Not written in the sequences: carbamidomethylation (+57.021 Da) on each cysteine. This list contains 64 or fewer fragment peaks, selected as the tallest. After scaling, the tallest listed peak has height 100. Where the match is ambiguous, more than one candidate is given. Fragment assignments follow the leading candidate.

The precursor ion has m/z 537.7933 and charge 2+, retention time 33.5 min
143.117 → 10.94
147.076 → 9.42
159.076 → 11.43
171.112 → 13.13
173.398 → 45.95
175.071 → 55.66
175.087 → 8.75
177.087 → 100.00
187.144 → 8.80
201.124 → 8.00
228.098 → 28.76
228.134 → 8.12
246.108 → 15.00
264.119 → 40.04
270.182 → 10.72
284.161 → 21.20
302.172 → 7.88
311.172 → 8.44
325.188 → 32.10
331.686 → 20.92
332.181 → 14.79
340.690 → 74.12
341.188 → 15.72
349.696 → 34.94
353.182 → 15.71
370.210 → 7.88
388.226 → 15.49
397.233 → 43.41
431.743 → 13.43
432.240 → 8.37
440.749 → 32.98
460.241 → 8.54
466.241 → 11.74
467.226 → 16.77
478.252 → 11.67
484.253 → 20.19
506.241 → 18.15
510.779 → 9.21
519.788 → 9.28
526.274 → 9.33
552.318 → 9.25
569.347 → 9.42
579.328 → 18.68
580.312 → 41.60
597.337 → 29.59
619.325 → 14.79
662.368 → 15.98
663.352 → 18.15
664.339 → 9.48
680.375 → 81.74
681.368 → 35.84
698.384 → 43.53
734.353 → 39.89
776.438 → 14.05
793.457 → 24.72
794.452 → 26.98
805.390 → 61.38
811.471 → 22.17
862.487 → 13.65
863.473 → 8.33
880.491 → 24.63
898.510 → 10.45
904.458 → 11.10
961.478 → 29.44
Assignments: 177.09 (y2 +SA) | 264.12 (y3 +S) | 478.25 (y5 +TL) | 370.21 (b4) | 484.25 (b5 +N) | 597.34 (b6 +I) | 698.38 (b7 +T) | 811.47 (b8 +L) | 159.08 (y2-H2O) | 246.11 (y3-H2O) | 460.24 (y5-H2O) | 353.18 (b4-NH3) | 466.24 (b5-H2O) | 467.23 (b5-NH3) | 579.33 (b6-H2O) | 580.31 (b6-NH3) | 680.38 (b7-H2O) | 793.46 (b8-H2O) | 880.49 (b9-H2O) | 143.12 (internal-GI-CO) | 147.08 (internal-SS-CO) | 171.11 (internal-GI) | 175.07 (internal-SS) | 201.12 (internal-LS) | 228.13 (internal-IN) | 284.16 (internal-TLS-H2O) | 302.17 (internal-TLS)
Matches:
  QAGINITLSSA	very strong, 99%
PTMs: none
Intensity explained: 46%
Bonds covered: 6 of 10
Protein: Periplasmic oligopeptide-binding protein (oppA, A0A0D8FXN5)
Location: 489-499
Species: Ferrimicrobium acidiphilum
Precursor neutral mass: 1073.572 Da
Termini: one end was not made by the enzyme

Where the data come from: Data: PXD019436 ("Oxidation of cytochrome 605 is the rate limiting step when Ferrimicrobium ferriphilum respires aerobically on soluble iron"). Derived from Ferrimicrobium acidiphilum DSM 19497. Conditions of this sample: run type: fraction series; strain: DSM 19497; material: cells; fraction: basic reverse phase fraction 09. Protease used: trypsin. The mass spectrometer used was Orbitrap Fusion, with HCD as the fragmentation method.